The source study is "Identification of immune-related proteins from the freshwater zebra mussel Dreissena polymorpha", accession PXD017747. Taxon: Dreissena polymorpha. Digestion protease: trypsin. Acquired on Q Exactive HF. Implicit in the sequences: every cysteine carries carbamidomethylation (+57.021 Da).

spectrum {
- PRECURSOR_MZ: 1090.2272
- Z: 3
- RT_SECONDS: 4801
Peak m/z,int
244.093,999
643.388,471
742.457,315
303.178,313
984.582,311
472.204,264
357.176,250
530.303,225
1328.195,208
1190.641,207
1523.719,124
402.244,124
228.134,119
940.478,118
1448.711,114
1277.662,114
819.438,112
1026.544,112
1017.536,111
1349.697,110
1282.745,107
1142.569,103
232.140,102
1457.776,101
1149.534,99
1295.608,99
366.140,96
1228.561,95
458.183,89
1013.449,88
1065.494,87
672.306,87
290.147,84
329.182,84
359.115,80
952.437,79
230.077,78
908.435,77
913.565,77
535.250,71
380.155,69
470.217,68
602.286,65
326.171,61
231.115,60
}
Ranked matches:
1. DGAIDVTSSPSAAHFNSLSEGQLAK[Carbamyl]VLQVAGR	about even, 40%
2. anything else	about even, 60%
Precursor neutral mass: 3267.660 Da
Peak labels: 228.134 (internal QV), 232.140 (y(2)), 244.093 (b(3)), 303.178 (y(3)), 329.182 (a(4)), 357.176 (b(4)), 402.244 (y(4)), 470.217 (internal AHFN), 472.204 (b(5)), 530.303 (y(5)), 643.388 (y(6)), 742.457 (y(7)), 913.565 (y(8)), 1349.697 (y(26)^2)